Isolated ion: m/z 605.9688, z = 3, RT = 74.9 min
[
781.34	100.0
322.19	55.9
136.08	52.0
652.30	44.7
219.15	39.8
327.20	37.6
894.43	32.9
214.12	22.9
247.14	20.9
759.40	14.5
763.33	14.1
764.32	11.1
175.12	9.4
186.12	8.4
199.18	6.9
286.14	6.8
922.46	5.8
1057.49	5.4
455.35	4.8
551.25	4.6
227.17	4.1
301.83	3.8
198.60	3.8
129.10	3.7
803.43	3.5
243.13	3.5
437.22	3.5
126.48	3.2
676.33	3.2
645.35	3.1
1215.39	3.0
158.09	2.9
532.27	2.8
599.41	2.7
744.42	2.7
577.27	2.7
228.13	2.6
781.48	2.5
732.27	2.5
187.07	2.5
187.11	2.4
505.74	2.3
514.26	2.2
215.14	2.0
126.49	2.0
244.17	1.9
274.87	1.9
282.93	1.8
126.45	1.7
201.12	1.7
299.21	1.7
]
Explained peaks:
175.12	y1
322.19	y2
437.22	y3
551.25	y4
652.30	y5
781.34	y6
894.43	y7
1057.49	y8
247.14	b2
532.27	b5
645.35	b6
759.40	b7
922.46	b8
158.09	y1-NH3
763.33	y6-H2O
764.32	y6-NH3
577.27	y9-H2O^2
514.26	b5-H2O
219.15	a2
187.07	GE internal
228.13	LN internal
243.13	EL internal
286.14	VGE internal
136.08	imm(Y)
Sequences that fit:
* FVVGELNYIETNDFR: 0.99
Theoretical neutral mass: 1814.8839 Da
Error: +0.4 ppm
Explained intensity: 76%
Backbone bonds with an ion: 11 of 14
Species: Sordaria macrospora
Precursor neutral mass: 1814.885 Da
Order not shown by the fragments: F1-V2, V3-E5

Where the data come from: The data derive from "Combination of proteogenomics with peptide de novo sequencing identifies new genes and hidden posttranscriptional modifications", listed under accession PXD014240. Organism of origin: Sordaria macrospora. Sample conditions: strain: R19027 (wild type); genotype: wild type; genome: PRJNA391581; material: mycelium; time: 7 days; medium: BMM liquid medium; method: trypsin digestion, pH 8. Digest: trypsin.